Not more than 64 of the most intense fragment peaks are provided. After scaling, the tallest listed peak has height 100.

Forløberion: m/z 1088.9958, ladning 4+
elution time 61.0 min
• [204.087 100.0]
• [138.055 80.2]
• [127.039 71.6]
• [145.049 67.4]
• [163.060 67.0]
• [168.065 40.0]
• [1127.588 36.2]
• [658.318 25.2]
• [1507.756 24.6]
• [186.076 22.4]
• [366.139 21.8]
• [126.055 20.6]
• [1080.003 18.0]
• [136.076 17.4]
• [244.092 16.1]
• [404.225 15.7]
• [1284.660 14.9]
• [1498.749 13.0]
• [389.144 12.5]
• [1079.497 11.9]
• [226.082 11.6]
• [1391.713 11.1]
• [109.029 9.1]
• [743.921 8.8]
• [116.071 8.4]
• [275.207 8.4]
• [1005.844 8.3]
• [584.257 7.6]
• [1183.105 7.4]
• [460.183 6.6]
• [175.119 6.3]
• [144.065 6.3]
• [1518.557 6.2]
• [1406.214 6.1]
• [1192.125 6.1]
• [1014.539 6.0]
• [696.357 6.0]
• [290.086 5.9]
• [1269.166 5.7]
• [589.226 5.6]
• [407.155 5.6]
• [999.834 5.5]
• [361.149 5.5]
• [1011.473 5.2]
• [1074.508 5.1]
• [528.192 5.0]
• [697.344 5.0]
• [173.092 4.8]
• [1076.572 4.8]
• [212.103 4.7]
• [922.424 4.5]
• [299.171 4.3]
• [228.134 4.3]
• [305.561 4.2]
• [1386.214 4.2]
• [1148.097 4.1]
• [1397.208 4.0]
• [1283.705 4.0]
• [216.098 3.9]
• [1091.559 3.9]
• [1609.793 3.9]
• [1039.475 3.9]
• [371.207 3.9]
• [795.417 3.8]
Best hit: no reliable match
Observed mass: 4351.954 Da

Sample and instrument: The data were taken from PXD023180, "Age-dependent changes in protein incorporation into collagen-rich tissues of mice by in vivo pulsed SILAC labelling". Sample species: Mus musculus. Sample conditions: treatment: pulsed SILAC heavy lysine diet. Protein cleavage by trypsin. Fragmentation: HCD.